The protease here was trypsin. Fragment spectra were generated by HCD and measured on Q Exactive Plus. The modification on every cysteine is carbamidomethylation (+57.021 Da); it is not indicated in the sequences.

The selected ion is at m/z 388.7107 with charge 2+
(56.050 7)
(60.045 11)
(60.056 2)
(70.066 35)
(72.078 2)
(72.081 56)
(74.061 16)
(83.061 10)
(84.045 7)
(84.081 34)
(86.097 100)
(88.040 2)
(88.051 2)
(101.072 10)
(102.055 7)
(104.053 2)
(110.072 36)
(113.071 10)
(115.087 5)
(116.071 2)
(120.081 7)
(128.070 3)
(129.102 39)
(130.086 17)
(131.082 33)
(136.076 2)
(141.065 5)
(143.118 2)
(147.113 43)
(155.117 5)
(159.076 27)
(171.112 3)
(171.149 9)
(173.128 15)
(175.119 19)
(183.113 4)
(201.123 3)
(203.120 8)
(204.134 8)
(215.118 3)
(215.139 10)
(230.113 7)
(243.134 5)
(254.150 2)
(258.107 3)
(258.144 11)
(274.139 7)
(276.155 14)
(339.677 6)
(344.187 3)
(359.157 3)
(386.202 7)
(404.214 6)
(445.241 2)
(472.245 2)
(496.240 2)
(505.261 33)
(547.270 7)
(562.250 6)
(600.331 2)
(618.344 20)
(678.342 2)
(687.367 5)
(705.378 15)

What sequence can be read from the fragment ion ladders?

Converting the precursor at m/z 388.7107 (2+) to neutral mass gives 775.407 Da.

y fragments, read from the C-terminus, starting with one water and one proton (19.018):
y1 147.113: +128.095 = K
y2 276.155: +129.042 = E
y3 404.214: +128.059 = Q
y4 505.261: +101.047 = T
y5 618.344: +113.083 = L/I
y6 705.378: +87.034 = S
What is left from the last y ion to MH+: 71.04 = A

The spectrum matches ASLTQEK, whose calculated mass is 775.408 Da. Note that the steps do not separate L from I.

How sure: 0.99
Ion assignments:
imm. S	60.045
imm. T	74.061
imm. E-18	84.045
imm. K-17	84.081
imm. L/I	86.097
imm. Q	101.072
imm. E	102.055
y1-18	129.102
y1-17	130.086
a2	131.082
b2-18	141.065
y1	147.113
b2	159.076
internal SL-28	173.128
internal SL-18	183.113
internal SL	201.123
internal LT	215.139
internal TQ	230.113
b3-18	254.150
internal QE	258.107
y2-18	258.144
y2	276.155
y6-18^2	344.187
internal TQE	359.157
y3-18	386.202
y3	404.214
y4	505.261
y5-18	600.331
y5	618.344
y6-18	687.367
y6	705.378